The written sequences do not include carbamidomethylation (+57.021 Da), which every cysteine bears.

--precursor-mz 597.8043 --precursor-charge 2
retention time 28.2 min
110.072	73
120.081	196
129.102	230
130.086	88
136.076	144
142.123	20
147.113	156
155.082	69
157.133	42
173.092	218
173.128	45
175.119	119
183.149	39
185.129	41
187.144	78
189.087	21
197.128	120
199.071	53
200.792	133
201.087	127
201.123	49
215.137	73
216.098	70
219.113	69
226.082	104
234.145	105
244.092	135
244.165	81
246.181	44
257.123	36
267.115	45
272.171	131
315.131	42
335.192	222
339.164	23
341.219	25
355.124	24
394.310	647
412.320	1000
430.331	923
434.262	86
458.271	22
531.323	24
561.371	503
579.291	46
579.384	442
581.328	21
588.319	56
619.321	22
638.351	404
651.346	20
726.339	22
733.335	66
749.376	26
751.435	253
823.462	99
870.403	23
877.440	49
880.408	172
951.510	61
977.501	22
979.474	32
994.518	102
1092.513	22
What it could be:
- AENELGFVTSK (99%)
Mods: none | Explained intensity: 27% | Cleavages seen: 9 of 10 | Neutral mass: 1193.594 Da | Residues whose order the peaks leave open: A1-E2
Assigned peaks: imm(F) (120.081) | y1-H2O (129.102) | y1-NH3 (130.086) | y1 (147.113) | a2 (173.092) | b2 (201.087) | y2 (234.145) | b3 (315.131) | y3 (335.192) | y4 (434.262) | y5 (581.328) | y6 (638.351) | y7 (751.435) | y9-NH3 (977.501) | y9 (994.518)

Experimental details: Species sampled: Apis mellifera. The digest was prepared with trypsin. The mass spectrometer used for acquisition was Q Exactive.